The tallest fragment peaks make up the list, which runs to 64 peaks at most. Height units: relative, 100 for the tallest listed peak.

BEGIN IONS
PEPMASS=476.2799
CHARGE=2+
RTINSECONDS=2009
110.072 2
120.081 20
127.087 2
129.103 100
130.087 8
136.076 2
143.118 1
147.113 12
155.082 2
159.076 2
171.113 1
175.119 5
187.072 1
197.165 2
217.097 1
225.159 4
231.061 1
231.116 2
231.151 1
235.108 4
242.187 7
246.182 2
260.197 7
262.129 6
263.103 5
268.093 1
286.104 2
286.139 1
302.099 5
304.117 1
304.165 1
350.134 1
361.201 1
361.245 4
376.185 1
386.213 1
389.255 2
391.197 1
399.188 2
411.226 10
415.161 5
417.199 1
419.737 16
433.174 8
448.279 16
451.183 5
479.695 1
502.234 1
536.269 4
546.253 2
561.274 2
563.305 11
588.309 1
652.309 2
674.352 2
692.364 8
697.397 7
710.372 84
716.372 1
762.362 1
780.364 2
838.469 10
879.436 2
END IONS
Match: LKFN[Deamidated]STIK
Conf.: 99%
Modified residues: deamidation on N4
Error: +1.6 ppm
Share of listed intensity explained: 79%
Backbone bonds with an ion: 7 of 7
Source protein: Gamma-aminobutyric acid receptor subunit gamma-2 (GABRG2, P18507)
Location: 126-133
Precursor neutral mass: 950.545 Da
Residues whose order the peaks leave open: none
Peak labels: 120.08: immonium F | 129.10: y1-H2O | 130.09: y1-NH3 | 147.11: y1 | 225.16: b2-NH3 | 235.11: internal-FN[Deamidated]-CO | 242.19: b2 | 260.20: y2 | 263.10: internal-FN[Deamidated] | 286.10: internal-N[Deamidated]ST-H2O | 304.12: internal-N[Deamidated]ST | 350.13: internal-FN[Deamidated]S | 361.25: y3 | 389.26: b3 | 391.20: internal-KFN[Deamidated] | 411.23: y7-NH3(2+) | 417.20: internal-N[Deamidated]STI | 419.74: y7(2+) | 448.28: y4 | 451.18: internal-FN[Deamidated]ST | 563.31: y5 | 674.35: b6-H2O | 692.36: b6 | 710.37: y6 | 838.47: y7

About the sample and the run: Sampled organism(s): Homo sapiens. Digest: trypsin. Precursors were fragmented using HCD.